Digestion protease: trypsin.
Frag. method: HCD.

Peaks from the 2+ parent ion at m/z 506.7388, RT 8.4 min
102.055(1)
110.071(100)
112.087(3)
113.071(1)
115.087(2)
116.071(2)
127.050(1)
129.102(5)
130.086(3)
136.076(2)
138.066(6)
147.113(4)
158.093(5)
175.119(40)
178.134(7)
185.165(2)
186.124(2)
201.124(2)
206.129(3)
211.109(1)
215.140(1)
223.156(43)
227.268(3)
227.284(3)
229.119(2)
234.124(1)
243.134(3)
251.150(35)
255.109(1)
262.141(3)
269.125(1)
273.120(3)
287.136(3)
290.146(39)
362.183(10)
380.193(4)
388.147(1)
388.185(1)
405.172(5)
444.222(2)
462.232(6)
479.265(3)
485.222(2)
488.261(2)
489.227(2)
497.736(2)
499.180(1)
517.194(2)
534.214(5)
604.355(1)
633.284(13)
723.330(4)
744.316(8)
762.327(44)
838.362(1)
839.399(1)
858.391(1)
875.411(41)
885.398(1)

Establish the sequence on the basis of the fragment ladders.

The precursor has m/z 506.7388 and charge 2+, which gives a neutral mass of 1011.463 Da.

y ions in order from the C-terminus, measured from water plus a proton (19.018):
y1 175.119: +156.101 = R
y2 290.146: +115.027 = D
y3 405.172: +115.026 = D
y4 534.214: +129.042 = E
y5 633.284: +99.070 = V
y6 762.327: +129.043 = E
y7 875.411: +113.084 = L/I
How far from the last y ion to MH+? 137.06 = H

The b ladder begins at 1.007 (a proton) and is read from the N-terminus:
b2 251.150: +250.143 = a gap that fits H + L/I (order open)
b3 380.193: +129.043 = E
b4 479.265: +99.072 = V
b6 723.330: +244.065 = a gap that fits D + E (order open)
b7 838.362: +115.032 = D
Mass difference, last b ion to MH+ minus H2O: 156.10 = R

Matched peptide: HLEVEDDR. Calculated mass: 1011.462 Da. These steps cannot tell L from I.

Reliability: 0.99
Matched peaks: y(1) at 175.119, y(2) at 290.146, y(3) at 405.172, y(4) at 534.214, y(5) at 633.284, y(6) at 762.327, y(7) at 875.411, b(2) at 251.150, b(3) at 380.193, b(4) at 479.265, b(6) at 723.330, b(7) at 838.362, y(1)-NH3 at 158.093, y(2)-NH3 at 273.120, y(3)-NH3 at 388.147, y(4)-NH3 at 517.194, y(6)-H2O at 744.316, y(7)-NH3 at 858.391, b(3)-H2O at 362.183, a(2) at 223.156, prec-H2O++ at 497.736, int(EV-CO) at 201.124, int(EV-H2O) at 211.109, int(LE-CO) at 215.140, int(EV) at 229.119, int(LE) at 243.134, imm E at 102.055, imm H at 110.071, imm R-NH3 at 112.087